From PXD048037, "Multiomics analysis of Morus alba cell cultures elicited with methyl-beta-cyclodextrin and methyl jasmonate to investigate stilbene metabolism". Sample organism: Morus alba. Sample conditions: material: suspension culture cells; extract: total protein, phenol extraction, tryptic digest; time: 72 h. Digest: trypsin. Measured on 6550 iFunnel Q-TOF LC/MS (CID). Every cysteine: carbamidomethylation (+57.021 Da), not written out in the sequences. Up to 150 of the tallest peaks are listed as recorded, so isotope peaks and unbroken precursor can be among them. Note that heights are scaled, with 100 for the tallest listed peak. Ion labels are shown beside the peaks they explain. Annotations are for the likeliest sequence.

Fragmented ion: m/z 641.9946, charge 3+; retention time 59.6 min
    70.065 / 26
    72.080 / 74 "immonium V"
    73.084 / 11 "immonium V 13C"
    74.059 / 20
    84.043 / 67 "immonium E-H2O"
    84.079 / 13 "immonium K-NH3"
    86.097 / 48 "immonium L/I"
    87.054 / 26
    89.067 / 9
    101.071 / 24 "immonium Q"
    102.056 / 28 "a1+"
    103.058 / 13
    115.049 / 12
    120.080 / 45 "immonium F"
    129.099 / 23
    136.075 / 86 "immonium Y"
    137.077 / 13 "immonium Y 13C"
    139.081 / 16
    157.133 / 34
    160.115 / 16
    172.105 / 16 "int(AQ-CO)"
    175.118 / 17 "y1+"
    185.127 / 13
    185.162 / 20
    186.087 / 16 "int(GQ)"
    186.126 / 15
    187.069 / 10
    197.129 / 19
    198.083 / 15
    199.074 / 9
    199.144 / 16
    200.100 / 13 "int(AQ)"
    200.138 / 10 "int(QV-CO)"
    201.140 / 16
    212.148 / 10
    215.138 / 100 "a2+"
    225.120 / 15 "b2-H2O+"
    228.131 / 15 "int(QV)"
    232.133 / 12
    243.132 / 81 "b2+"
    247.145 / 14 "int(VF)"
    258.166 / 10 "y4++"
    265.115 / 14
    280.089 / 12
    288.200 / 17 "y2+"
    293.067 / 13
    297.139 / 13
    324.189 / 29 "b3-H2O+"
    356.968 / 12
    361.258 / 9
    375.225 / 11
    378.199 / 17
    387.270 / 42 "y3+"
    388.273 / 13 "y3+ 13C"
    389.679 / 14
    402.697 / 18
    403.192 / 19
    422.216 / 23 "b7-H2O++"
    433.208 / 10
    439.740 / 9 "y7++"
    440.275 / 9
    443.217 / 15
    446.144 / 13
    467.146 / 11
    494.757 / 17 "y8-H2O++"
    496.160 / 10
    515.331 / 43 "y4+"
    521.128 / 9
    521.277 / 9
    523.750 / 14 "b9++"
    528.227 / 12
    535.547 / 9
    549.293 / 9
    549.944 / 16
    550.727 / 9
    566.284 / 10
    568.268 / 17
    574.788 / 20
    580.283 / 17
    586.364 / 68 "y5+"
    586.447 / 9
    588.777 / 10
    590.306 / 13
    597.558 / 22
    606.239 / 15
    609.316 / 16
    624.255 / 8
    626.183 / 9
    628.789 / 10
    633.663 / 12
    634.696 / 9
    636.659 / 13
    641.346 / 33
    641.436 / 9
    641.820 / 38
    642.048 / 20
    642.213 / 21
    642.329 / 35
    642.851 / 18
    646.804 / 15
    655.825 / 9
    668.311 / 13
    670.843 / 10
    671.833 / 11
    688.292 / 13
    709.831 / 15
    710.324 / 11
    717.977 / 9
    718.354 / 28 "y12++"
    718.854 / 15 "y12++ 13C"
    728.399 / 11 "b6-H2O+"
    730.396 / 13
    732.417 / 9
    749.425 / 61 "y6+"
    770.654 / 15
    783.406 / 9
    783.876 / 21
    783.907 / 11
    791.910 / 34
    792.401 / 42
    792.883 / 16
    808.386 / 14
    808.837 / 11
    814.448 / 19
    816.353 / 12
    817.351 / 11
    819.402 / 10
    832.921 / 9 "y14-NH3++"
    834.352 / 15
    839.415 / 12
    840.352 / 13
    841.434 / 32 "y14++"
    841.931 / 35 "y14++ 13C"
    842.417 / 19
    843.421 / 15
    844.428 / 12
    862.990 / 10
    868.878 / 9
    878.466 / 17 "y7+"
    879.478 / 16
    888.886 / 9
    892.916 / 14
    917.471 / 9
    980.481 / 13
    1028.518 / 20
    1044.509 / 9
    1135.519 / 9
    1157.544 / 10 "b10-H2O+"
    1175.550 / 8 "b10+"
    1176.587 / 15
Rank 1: ELVFKEDGQEYAQVLR - 90%
Molecular formula: C86H134N22O28 | Calculated monoisotopic mass: 1922.9738 Da | Matched intensity: 43% | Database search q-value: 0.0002 | Precursor neutral mass: 1922.962 Da | Residues whose order the peaks leave open: E1-L2, V3-F4, K5-Q9